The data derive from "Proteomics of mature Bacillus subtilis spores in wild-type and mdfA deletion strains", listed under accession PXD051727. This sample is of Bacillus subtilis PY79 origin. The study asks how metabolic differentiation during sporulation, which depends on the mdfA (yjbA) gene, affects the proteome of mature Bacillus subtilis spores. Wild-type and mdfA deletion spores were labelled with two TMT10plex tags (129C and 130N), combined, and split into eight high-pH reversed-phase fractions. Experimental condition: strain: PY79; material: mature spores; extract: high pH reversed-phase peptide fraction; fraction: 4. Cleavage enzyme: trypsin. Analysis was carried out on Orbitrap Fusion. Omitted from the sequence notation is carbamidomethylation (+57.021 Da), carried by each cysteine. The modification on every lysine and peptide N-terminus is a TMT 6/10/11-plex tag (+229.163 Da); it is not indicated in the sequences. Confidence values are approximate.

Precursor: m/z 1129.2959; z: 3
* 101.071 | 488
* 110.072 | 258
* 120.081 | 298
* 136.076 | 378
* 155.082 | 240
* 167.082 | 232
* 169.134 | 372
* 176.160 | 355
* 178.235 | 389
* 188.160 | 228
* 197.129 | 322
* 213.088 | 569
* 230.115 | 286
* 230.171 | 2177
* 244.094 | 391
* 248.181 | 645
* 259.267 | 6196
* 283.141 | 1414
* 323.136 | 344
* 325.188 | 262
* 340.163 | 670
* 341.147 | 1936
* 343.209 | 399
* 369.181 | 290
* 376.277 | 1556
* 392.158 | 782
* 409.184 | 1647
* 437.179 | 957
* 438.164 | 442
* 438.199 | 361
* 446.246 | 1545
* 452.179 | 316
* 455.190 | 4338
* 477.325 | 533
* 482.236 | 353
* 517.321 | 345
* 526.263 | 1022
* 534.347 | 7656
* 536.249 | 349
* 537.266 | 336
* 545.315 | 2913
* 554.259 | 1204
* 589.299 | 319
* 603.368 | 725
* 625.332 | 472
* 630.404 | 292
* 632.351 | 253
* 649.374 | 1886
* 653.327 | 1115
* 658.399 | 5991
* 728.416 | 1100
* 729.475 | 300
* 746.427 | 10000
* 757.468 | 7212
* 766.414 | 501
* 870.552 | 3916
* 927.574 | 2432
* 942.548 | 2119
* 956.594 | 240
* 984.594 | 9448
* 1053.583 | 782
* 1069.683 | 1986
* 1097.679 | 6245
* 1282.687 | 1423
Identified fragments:
y1: 376.277
y2: 477.325
y3: 534.347
y4: 649.374
y4(2+): 325.188
y5: 746.427
y7: 942.548
y10: 1282.687
b2: 446.246
b3: 545.315
b4: 658.399
b5: 757.468
b6: 870.552
b7: 927.574
b8: 984.594
b9: 1097.679
y4-17: 632.351
y5-18: 728.416
y8-17: 1053.583
a3: 517.321
a4: 630.404
a5: 729.475
a8: 956.594
a9: 1069.683
PG internal: 155.082
PV-28 internal: 169.134
PV internal: 197.129
PD internal: 213.088
DQ internal: 244.094
PGQ internal: 283.141
PGQG internal: 340.163
QPD internal: 341.147
PDQP internal: 438.199
PGQGD internal: 455.190
PDQPV internal: 537.266
PGQGDV internal: 554.259
Imm-Q: 101.071
cleaved tag: 230.171
What it could be:
- SEVLVLGGIPGQGDVVLLQPDQPVPN[Deamidated]GTK | fairly high
Backbone bonds with an ion: 15 of 28
Protein match: Probable chaperone CsaA (csaA, P37584)
Position in protein: 80-108
Neutral mass: 3384.866 Da